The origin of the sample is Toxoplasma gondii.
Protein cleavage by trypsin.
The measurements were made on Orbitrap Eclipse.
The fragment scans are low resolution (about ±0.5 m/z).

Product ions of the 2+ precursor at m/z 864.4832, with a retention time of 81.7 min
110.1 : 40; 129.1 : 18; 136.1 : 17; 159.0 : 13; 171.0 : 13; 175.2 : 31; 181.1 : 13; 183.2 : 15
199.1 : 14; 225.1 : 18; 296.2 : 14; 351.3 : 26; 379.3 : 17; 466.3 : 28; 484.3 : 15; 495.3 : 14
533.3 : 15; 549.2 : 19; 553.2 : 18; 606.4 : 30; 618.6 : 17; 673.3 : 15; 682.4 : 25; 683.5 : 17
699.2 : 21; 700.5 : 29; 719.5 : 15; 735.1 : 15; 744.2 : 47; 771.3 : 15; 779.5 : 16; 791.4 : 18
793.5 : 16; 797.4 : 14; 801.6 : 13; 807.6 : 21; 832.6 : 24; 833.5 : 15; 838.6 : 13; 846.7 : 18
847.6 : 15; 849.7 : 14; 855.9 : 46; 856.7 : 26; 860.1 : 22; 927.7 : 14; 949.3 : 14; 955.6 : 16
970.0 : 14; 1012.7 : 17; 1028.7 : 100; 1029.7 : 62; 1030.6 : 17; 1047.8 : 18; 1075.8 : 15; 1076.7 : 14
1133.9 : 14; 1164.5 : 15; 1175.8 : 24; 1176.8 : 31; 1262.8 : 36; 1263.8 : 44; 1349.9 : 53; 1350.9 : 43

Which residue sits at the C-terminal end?
Arginine, symbol R.

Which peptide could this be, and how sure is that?
AVAHSSFPVLLGVFQR, 0.99

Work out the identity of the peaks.
175.2 → y1 +R
606.4 → y5
719.5 → y6 +L
832.6 → y7 +L
1028.7 → y9 +PV
1175.8 → y10 +F
1262.8 → y11 +S
1349.9 → y12 +S
744.2 → y13++ +H
171.0 → b2 +AV
379.3 → b4 +AH
466.3 → b5 +S
553.2 → b6 +S
700.5 → b7 +F
797.4 → b8 +P
682.4 → b7-H2O
351.3 → a4
779.5 → b8-H2O or y14++
855.9 → parent-H2O++
110.1 → immonium H
833.5 → y7 13C
1029.7 → y9 13C
1350.9 → y12 13C